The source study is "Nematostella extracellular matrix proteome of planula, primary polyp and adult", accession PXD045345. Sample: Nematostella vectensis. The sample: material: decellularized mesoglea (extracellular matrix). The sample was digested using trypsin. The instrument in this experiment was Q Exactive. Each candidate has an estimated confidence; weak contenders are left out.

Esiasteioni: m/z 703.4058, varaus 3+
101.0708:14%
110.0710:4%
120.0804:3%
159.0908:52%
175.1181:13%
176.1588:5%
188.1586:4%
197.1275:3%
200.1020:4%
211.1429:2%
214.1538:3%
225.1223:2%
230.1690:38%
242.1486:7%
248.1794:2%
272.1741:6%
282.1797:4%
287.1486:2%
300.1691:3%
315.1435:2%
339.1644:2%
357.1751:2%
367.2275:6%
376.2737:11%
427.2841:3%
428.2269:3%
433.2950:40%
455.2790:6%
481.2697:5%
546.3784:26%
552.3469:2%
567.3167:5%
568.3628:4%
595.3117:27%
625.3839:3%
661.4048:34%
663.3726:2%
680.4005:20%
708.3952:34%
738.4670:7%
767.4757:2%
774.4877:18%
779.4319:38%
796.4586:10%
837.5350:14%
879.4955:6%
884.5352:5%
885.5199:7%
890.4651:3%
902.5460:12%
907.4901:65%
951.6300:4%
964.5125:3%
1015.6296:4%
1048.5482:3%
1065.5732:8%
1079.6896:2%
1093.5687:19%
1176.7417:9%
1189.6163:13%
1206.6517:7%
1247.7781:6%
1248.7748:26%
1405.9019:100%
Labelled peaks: {"376.2737": "y1", "433.2950": "y2", "546.3784": "y3", "661.4048": "y4", "774.4877": "y5", "902.5460": "y6", "1015.6296": "y7", "367.2275": "b1", "481.2697": "b2", "595.3117": "b3", "708.3952": "b4", "779.4319": "b5", "907.4901": "b6", "1093.5687": "b7", "1206.6517": "b8", "884.5352": "y6-H2O", "885.5199": "y6-NH3", "890.4651": "b6-NH3", "1189.6163": "b8-NH3", "567.3167": "a3", "680.4005": "a4", "879.4955": "a6", "1065.5732": "a7", "200.1020": "internal AQ", "214.1538": "internal LQ-CO", "242.1486": "internal LQ", "272.1741": "internal WL-CO", "287.1486": "internal QW-CO", "300.1691": "internal WL", "315.1435": "internal QW", "357.1751": "internal QID", "428.2269": "internal QWL", "101.0708": "immonium Q", "110.0710": "immonium H", "159.0908": "immonium W", "230.1690": "tag ion"}
Best candidate: (+229.16)-HNNIAQWLQIDLGK(+229.16) 99%
PTMs: a TMT 6/10/11-plex tag on the N-terminus and a TMT 6/10/11-plex tag on K14 | Share of listed intensity explained: 69% | Order not shown by the fragments: none